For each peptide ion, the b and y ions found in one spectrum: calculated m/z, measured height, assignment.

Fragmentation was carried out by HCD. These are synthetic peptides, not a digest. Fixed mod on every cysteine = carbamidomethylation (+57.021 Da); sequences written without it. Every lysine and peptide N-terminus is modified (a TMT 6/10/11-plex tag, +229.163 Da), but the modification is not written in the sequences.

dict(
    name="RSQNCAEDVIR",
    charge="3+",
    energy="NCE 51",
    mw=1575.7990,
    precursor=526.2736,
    data=[(175.119, 1.00, "y1"), (193.639, 0.13, "b1++"), (194.139, 0.02, "y3++"), (237.155, 0.04, "b2++"), (288.203, 0.15, "y2"), (301.185, 0.05, "b3++"), (358.206, 0.13, "b4++"), (386.271, 0.05, "b1"), (387.271, 0.48, "y3"), (438.221, 0.20, "b5++"), (473.303, 0.27, "b2"), (473.740, 0.08, "b6++"), (502.298, 0.18, "y4"), (538.261, 0.11, "b7++"), (595.775, 0.24, "b8++"), (596.275, 0.13, "y10++"), (601.362, 0.04, "b3"), (631.341, 0.13, "y5"), (702.378, 0.10, "y6"), (715.405, 0.06, "b4"), (862.409, 0.04, "y7"), (875.435, 0.02, "b5"), (946.473, 0.01, "b6"), (976.452, 0.03, "y8"), (1075.515, 0.02, "b7"), (1190.542, 0.05, "b8"), (1191.542, 0.04, "y10")]
)

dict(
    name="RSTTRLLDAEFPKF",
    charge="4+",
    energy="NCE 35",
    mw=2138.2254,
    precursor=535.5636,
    data=[(166.086, 0.12, "y1"), (277.838, 0.02, "b5+++"), (310.702, 0.25, "y3++"), (353.228, 0.01, "b7+++"), (384.236, 0.03, "y4++"), (391.570, 0.36, "b8+++"), (415.249, 0.05, "b9+++"), (416.254, 0.02, "b5++"), (458.263, 0.52, "b10+++"), (507.286, 0.15, "b11+++"), (523.344, 0.34, "y2"), (529.338, 0.02, "b7++"), (586.851, 0.31, "b8++"), (620.397, 0.71, "y3"), (622.370, 0.11, "b9++"), (658.723, 0.14, "b13+++"), (686.891, 1.00, "b10++"), (760.425, 0.19, "b11++"), (767.465, 0.04, "y4"), (967.545, 0.02, "y6")]
)

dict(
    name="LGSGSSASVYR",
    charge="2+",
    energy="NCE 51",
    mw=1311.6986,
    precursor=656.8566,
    data=[(175.119, 1.00, "y1"), (338.182, 0.16, "y2"), (343.254, 0.27, "b1"), (400.276, 0.19, "b2"), (437.251, 0.03, "y3"), (457.222, 0.01, "y9++"), (487.308, 0.16, "b3"), (524.283, 0.05, "y4"), (544.329, 0.25, "b4"), (595.320, 0.05, "y5"), (631.361, 0.30, "b5"), (682.352, 0.06, "y6"), (718.393, 0.40, "b6"), (769.384, 0.01, "y7"), (789.430, 0.16, "b7"), (826.405, 0.02, "y8"), (876.462, 0.07, "b8"), (970.459, 0.04, "y10")]
)

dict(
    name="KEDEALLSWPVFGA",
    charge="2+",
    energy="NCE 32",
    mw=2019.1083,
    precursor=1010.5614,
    data=[(147.076, 0.02, "y2"), (294.145, 0.36, "y3"), (393.213, 0.02, "y4"), (490.266, 0.59, "y5"), (587.428, 0.03, "b1"), (629.376, 0.51, "b7++"), (672.892, 1.00, "b8++"), (676.345, 0.11, "y6"), (716.471, 0.02, "b2"), (765.932, 0.27, "b9++"), (814.458, 0.05, "b10++"), (831.498, 0.09, "b3"), (863.993, 0.17, "b11++"), (937.527, 0.03, "b12++"), (960.540, 0.04, "b4"), (966.038, 0.01, "b13++"), (1031.577, 0.06, "b5"), (1144.661, 0.12, "b6"), (1257.745, 0.13, "b7"), (1344.777, 0.14, "b8"), (1530.857, 0.04, "b9")]
)

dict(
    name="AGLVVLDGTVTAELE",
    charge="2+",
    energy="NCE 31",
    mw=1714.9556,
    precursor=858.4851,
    data=[(148.060, 0.45, "y1"), (261.145, 0.50, "y2"), (570.381, 0.39, "b4"), (669.450, 1.00, "b5"), (782.534, 0.55, "b6"), (897.561, 0.52, "b7"), (954.582, 0.18, "b8"), (1055.630, 0.57, "b9"), (1154.698, 0.35, "b10")]
)

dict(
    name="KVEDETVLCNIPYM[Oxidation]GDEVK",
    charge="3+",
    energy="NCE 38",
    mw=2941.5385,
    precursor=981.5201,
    data=[(343.752, 0.02, "b2++"), (376.276, 0.43, "y1"), (408.273, 0.05, "b3++"), (465.787, 0.33, "b4++"), (475.344, 0.22, "y2"), (530.308, 0.19, "b5++"), (543.771, 0.03, "y7++"), (580.832, 0.82, "b6++"), (587.428, 0.09, "b1"), (592.297, 0.17, "y8++"), (604.387, 0.32, "y3"), (630.366, 1.00, "b7++"), (686.908, 0.69, "b8++"), (719.414, 0.06, "y4"), (766.923, 0.29, "b9++"), (776.435, 0.29, "y5"), (815.539, 0.03, "b3"), (823.945, 0.41, "b10++"), (880.487, 0.05, "b11++"), (923.471, 0.07, "y6"), (930.566, 0.15, "b4"), (1059.609, 0.06, "b5"), (1086.534, 0.03, "y7"), (1160.656, 0.10, "b6"), (1183.587, 0.19, "y8"), (1259.725, 0.10, "b7"), (1372.809, 0.07, "b8"), (1646.882, 0.03, "b10")]
)

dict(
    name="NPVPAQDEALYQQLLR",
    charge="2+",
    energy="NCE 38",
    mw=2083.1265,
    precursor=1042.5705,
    data=[(175.119, 0.17, "y1"), (288.203, 0.04, "y2"), (344.213, 1.00, "b1"), (401.287, 0.03, "y3"), (441.266, 0.53, "b2"), (529.346, 0.04, "y4"), (540.334, 0.53, "b3"), (657.404, 0.04, "y5"), (708.424, 0.03, "b5"), (820.468, 0.10, "y6"), (836.483, 0.04, "b6"), (933.552, 0.04, "y7"), (951.510, 0.03, "b7"), (1004.589, 0.14, "y8"), (1080.552, 0.03, "b8"), (1133.631, 0.28, "y9"), (1151.589, 0.05, "b9"), (1248.658, 0.08, "y10"), (1376.717, 0.05, "y11"), (1447.754, 0.07, "y12"), (1544.807, 0.49, "y13"), (1740.928, 0.12, "y15")]
)

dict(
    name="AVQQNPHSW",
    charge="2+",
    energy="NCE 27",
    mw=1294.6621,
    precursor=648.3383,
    data=[(205.097, 0.01, "y1"), (292.129, 0.08, "y2"), (301.207, 0.05, "b1"), (400.276, 0.09, "b2"), (429.188, 0.09, "y3"), (502.777, 0.86, "b7++"), (526.241, 0.34, "y4"), (528.334, 0.14, "b3"), (546.293, 0.99, "b8++"), (656.393, 0.25, "b4"), (770.436, 1.00, "b5"), (867.489, 0.04, "b6"), (995.469, 0.02, "y8"), (1004.547, 0.07, "b7")]
)

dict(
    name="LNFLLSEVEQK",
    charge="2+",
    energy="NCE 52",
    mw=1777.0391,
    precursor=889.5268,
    data=[(343.254, 0.77, "b1"), (376.276, 0.19, "y1"), (457.297, 1.00, "b2"), (504.334, 0.07, "y2"), (604.366, 0.37, "b3"), (633.377, 0.04, "y3"), (717.450, 0.17, "b4"), (732.445, 0.01, "y4"), (830.534, 0.06, "b5"), (917.566, 0.03, "b6"), (948.520, 0.01, "y6")]
)

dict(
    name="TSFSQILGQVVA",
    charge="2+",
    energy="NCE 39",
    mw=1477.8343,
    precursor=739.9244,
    data=[(189.123, 0.05, "y2"), (288.192, 0.01, "y3"), (331.218, 0.02, "b1"), (418.250, 0.06, "b2"), (565.318, 0.14, "b3"), (652.350, 0.10, "b4"), (780.409, 1.00, "b5"), (893.493, 0.65, "b6"), (1006.577, 0.13, "b7"), (1063.599, 0.12, "b8"), (1191.657, 0.08, "b9")]
)